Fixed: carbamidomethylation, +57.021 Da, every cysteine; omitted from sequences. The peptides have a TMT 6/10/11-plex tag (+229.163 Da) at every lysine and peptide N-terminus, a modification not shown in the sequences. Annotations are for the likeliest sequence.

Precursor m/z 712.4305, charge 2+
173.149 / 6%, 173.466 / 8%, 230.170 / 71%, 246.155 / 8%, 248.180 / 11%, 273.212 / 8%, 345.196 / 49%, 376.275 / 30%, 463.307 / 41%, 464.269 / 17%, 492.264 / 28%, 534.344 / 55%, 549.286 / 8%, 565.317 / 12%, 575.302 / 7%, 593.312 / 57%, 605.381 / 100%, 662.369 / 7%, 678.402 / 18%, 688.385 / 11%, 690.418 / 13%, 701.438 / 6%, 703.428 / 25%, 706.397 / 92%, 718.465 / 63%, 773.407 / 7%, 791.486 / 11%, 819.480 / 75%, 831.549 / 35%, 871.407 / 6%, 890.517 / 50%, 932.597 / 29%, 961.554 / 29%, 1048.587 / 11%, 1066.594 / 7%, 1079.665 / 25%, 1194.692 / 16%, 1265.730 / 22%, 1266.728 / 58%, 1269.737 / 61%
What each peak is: y1 +K 376.275 | y6 819.480 | b3 +IYV 605.381 | b8 1048.587 | parent-H2O++ 703.428 | whole tag 230.170
Possible identities:
- IYVDLTGGK | speculative
- IYVLDTGGK | speculative
- FSVRLESK | speculative
Neutral mass: 1422.846 Da

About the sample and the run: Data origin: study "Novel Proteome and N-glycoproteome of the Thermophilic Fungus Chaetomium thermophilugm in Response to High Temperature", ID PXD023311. organism=Thermochaetoides thermophila. Experimental condition: strain: CGMCC 3.17990; material: mycelium; medium: CCM medium; time: 3 days growth; temperature: 30, 50 and 55 °C mixed in one TMT set; fraction: 15. Enzyme used for proteolysis: trypsin. Tandem mass spectra were obtained on Q Exactive Plus by means of HCD fragmentation.